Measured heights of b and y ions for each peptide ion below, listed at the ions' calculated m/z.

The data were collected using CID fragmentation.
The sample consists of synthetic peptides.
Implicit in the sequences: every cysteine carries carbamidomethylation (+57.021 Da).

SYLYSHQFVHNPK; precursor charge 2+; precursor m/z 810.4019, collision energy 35
244.166 190 y(2)
251.103 157 b(2)
358.208 383 y(3)
364.187 256 b(3)
371.206 28 y(6)++
376.174 25 b(6)++
435.235 20 y(7)++
440.203 12 b(7)++
495.267 492 y(4)
503.764 283 y(8)++
527.250 65 b(4)
547.281 242 y(9)++
563.272 46 b(9)++
594.336 314 y(5)
614.282 86 b(5)
628.812 668 y(10)++
685.354 949 y(11)++
688.823 804 b(11)++
737.349 118 b(12)++
741.404 589 y(6)
751.341 203 b(6)
766.886 236 y(12)++
869.463 433 y(7)
879.400 409 b(7)
1006.522 879 y(8)
1026.468 338 b(8)
1093.554 774 y(9)
1125.536 584 b(9)
1256.617 363 y(10)
1262.595 783 b(10)
1369.701 88 y(11)
1376.638 999 b(11)
1473.691 17 b(12)

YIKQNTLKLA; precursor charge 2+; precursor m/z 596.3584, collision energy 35
203.139 41 y(2)
277.155 64 b(2)
324.179 2 b(5)++
330.208 1 y(6)++
331.234 55 y(3)
394.237 13 y(7)++
405.250 57 b(3)
431.245 14 b(7)++
444.318 38 y(4)
458.285 223 y(8)++
495.293 152 b(8)++
514.827 46 y(9)++
533.308 88 b(4)
545.366 25 y(5)
551.835 999 b(9)++
647.351 19 b(5)
659.409 39 y(6)
748.399 24 b(6)
787.467 72 y(7)
861.483 191 b(7)
915.562 179 y(8)
989.578 125 b(8)
1028.646 1 y(9)

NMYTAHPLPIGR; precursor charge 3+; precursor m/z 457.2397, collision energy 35
173.116 13 y(3)++
175.119 11 y(1)
221.642 75 y(4)++
232.140 13 y(2)
246.091 999 b(2)
278.184 5 y(5)++
326.711 246 y(6)++
345.224 32 y(3)
359.652 29 b(6)++
408.179 103 b(7)++
409.154 309 b(3)
430.759 465 y(8)++
442.277 584 y(4)
464.721 32 b(8)++
510.202 76 b(4)
513.247 4 b(9)++
569.789 7 b(10)++
581.239 10 b(5)
598.300 5 b(11)++
628.334 576 y(11)++
652.414 204 y(6)
718.298 49 b(6)
789.473 3 y(7)
815.350 3 b(7)
860.510 4 y(8)
928.435 4 b(8)